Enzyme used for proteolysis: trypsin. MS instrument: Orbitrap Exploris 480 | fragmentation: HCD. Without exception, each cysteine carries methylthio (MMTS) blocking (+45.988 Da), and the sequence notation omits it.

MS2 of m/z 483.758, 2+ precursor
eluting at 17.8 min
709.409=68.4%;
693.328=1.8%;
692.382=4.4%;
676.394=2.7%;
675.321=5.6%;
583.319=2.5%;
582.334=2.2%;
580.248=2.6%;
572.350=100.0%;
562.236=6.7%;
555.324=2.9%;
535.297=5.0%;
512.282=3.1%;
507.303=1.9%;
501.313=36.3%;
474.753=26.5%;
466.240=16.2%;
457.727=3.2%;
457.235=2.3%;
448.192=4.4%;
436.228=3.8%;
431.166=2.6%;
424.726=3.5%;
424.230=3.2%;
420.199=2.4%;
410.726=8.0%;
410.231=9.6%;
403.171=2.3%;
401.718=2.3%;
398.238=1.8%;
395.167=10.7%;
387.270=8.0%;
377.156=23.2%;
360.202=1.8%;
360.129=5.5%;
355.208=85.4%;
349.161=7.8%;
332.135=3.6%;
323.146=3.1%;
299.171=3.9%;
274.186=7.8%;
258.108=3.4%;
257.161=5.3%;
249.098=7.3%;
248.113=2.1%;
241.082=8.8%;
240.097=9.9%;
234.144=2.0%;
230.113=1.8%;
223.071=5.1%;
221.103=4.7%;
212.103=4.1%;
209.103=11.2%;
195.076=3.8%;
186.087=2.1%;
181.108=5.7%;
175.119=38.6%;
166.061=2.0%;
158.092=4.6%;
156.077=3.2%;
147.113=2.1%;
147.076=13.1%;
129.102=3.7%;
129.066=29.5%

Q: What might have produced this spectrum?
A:
1. EQHANLVR (99%)

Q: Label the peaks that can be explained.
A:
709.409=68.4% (y6);
693.328=1.8% (b6);
692.382=4.4% (y6-NH3);
676.394=2.7% (?);
675.321=5.6% (b6-H2O);
583.319=2.5% (?);
582.334=2.2% (?);
580.248=2.6% (b5);
572.350=100.0% (y5);
562.236=6.7% (b5-H2O);
555.324=2.9% (y5-NH3);
535.297=5.0% (?);
512.282=3.1% (?);
507.303=1.9% (?);
501.313=36.3% (y4);
474.753=26.5% (prec-H2O²⁺);
466.240=16.2% (?);
457.727=3.2% (?);
457.235=2.3% (?);
448.192=4.4% (b4-H2O);
436.228=3.8% (int. HANL);
431.166=2.6% (?);
424.726=3.5% (?);
424.230=3.2% (?);
420.199=2.4% (?);
410.726=8.0% (y7-NH3²⁺);
410.231=9.6% (?);
403.171=2.3% (?);
401.718=2.3% (?);
398.238=1.8% (int. ANLV);
395.167=10.7% (b3);
387.270=8.0% (y3);
377.156=23.2% (b3-H2O);
360.202=1.8% (?);
360.129=5.5% (?);
355.208=85.4% (y6²⁺);
349.161=7.8% (?);
332.135=3.6% (?);
323.146=3.1% (int. HAN);
299.171=3.9% (int. ANL);
274.186=7.8% (y2);
258.108=3.4% (b2);
257.161=5.3% (y2-NH3);
249.098=7.3% (?);
248.113=2.1% (?);
241.082=8.8% (b2-NH3);
240.097=9.9% (b2-H2O);
234.144=2.0% (?);
230.113=1.8% (a2);
223.071=5.1% (?);
221.103=4.7% (?);
212.103=4.1% (?);
209.103=11.2% (int. HA);
195.076=3.8% (?);
186.087=2.1% (int. AN);
181.108=5.7% (int. HA-CO);
175.119=38.6% (y1);
166.061=2.0% (?);
158.092=4.6% (y1-NH3);
156.077=3.2% (?);
147.113=2.1% (?);
147.076=13.1% (?);
129.102=3.7% (?);
129.066=29.5% (?)

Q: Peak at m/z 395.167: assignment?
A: Ion b3 is the peak at m/z 395.167: the first 3 residues (EQH), charge 1+.

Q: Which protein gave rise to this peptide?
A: Uncharacterized protein (AXG93_3256s1110, A0A176VM78), residues 1124 to 1131; it is shared, with other genes numbering 1.